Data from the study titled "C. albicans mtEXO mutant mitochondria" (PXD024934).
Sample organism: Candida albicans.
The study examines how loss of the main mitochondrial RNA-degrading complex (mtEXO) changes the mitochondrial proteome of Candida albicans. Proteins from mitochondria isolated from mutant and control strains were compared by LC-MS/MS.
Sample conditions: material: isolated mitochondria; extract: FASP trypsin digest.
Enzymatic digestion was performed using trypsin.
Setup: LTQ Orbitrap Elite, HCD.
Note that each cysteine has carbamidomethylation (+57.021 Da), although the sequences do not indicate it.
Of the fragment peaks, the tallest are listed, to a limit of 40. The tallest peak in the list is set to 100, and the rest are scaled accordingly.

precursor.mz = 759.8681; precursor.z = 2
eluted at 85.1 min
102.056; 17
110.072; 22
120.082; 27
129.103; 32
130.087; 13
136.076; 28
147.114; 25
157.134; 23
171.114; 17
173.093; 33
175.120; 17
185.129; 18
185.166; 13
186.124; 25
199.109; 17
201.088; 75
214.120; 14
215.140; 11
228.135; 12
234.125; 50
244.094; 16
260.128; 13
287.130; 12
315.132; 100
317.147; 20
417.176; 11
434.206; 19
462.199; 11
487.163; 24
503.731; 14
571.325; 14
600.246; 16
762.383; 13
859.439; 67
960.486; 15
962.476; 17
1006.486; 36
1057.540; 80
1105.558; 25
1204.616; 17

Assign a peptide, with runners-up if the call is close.
AENFPTPNCDILK (confidence 99%)

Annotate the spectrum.
- 102.056: imm. E
- 120.082: imm. F
- 129.103: y1-H2O
- 130.087: y1-NH3
- 147.114: y1
- 171.114: int(PT-CO)
- 173.093: a2
- 199.109: int(PT)
- 201.088: b2
- 244.094: int(EN)
- 315.132: b3
- 434.206: a4
- 462.199: b4
- 487.163: int(PNCD)
- 600.246: int(PNCDI)
- 762.383: y6
- 859.439: y7
- 960.486: y8
- 1057.540: y9
- 1204.616: y10

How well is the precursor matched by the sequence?
Using the theoretical m/z of 759.8665, one obtains an error of +2.1 ppm.

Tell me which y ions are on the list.
y1, y6, y7, y8, y9 and y10.

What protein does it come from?
Type I HSP40 co-chaperone (HLJ1, A0A1D8PRI1), residues 314 to 326.

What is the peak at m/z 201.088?
The peak at m/z 201.088 is the ion b2, which here means the first 2 residues (AE), charge 1+.